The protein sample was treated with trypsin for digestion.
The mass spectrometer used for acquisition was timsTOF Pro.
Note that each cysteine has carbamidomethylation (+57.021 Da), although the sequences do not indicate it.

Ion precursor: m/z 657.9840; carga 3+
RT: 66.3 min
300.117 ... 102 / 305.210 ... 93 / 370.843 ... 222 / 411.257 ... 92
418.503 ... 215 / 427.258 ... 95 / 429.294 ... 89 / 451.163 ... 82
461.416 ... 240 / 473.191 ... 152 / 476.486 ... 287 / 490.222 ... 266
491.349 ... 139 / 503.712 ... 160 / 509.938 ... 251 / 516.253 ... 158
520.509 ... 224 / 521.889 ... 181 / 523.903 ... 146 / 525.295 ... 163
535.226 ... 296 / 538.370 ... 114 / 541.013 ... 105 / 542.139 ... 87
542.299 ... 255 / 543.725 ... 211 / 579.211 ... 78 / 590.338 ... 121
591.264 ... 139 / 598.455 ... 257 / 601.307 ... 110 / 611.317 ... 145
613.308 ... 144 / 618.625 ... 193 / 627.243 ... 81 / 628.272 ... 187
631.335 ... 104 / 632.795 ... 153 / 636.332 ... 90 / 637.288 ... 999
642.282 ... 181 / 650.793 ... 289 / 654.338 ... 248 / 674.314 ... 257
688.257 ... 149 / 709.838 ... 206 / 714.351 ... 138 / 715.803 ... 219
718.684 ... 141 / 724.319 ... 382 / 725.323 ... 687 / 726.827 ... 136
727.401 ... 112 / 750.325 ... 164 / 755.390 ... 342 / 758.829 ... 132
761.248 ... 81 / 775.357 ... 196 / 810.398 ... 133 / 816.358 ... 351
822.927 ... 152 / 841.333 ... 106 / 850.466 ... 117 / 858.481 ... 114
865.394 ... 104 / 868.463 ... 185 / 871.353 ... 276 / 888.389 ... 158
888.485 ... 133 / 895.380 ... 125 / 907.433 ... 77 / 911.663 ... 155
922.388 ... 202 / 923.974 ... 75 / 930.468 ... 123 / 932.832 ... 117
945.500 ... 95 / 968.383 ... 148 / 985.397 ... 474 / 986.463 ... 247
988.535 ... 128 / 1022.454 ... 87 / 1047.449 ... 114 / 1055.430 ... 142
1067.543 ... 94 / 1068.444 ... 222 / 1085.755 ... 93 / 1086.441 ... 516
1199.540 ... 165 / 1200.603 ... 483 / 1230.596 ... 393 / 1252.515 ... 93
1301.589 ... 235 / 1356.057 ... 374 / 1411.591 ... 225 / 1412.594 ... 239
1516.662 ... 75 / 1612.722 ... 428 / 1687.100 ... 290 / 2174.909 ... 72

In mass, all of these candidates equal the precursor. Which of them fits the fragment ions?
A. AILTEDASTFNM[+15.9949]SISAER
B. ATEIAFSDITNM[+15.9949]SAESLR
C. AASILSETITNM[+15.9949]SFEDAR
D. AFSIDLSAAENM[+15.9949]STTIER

It is C, AASILSETITNM[+15.9949]SFEDAR.

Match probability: 0.99
Assigned peaks: 473.19: y4-NH3 | 490.22: y4 | 525.30: b6-H2O | 543.73: y9(2+) | 591.26: y10-H2O(2+) | 637.29: y5 | 642.28: y11-NH3(2+) | 650.79: y11(2+) | 654.34: b7-H2O | 724.32: y6 | 726.83: y13-CH4SO(2+) | 750.33: y13-NH3(2+) | 755.39: b8-H2O | 758.83: y13(2+) | 868.46: b9-H2O | 871.35: y7 | 968.38: y8-NH3 | 985.40: y8 | 986.46: p(2+) | 1068.44: y9-H2O | 1086.44: y9 | 1199.54: y10 | 1230.60: b12-H2O | 1411.59: y12-H2O | 1412.59: y12-NH3 | 1516.66: y13 | 1612.72: y14-NH3